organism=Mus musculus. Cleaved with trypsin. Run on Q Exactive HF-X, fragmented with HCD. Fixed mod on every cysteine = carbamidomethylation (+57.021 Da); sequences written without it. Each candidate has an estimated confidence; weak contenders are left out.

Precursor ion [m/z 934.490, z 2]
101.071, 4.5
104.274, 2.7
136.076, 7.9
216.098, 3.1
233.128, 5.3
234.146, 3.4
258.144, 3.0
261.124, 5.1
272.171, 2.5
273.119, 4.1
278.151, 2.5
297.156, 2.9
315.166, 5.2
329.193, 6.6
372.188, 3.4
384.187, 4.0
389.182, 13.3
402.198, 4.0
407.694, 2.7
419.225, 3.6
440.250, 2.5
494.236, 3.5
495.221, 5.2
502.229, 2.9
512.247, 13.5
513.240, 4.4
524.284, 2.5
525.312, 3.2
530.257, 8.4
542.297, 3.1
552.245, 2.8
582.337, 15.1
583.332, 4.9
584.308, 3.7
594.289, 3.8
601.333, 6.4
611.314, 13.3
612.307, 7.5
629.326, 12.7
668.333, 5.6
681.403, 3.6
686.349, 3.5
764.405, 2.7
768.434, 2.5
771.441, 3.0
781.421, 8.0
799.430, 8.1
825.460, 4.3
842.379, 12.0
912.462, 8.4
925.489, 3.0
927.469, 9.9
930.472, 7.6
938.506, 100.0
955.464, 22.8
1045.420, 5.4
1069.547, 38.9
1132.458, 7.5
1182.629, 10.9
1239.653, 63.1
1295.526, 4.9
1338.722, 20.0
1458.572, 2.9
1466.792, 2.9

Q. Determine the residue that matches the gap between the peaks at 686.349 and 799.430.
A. Taking the difference yields 113.081, in agreement with leucine or isoleucine (L/I), residue mass 113.084.

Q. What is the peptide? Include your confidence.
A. SGLGSQVGLMP[+15.9949]GSVGPVGPR
Probability: 99%

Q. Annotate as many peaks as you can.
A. 101.071 immonium Q, 216.098 int(SQ), 258.144 b3, 272.171 y2, 273.119 int(GSQ), 297.156 b4-H2O, 315.166 b4, 329.193 y3, 372.188 int(GSQV), 384.187 b5-H2O, 402.198 b5, 512.247 b6-H2O, 525.312 y5, 530.257 b6, 582.337 y6, 601.333 a7, 611.314 b7-H2O, 629.326 b7, 668.333 b8-H2O, 681.403 y7, 686.349 b8, 768.434 y8, 771.441 a9, 781.421 b9-H2O, 799.430 b9, 825.460 y9, 912.462 b10-H2O, 925.489 precursor-H2O++, 930.472 b10, 938.506 y10, 1069.547 y11, 1182.629 y12, 1239.653 y13, 1338.722 y14, 1466.792 y15
Probably mixed in: TREDGPWIPYQYYSGSCENTYSK (3+), giving 234.146 y2, 502.229 b4, 842.379 b7, 955.464 b8, 1045.420 y9, 1132.458 y10, 1295.526 y11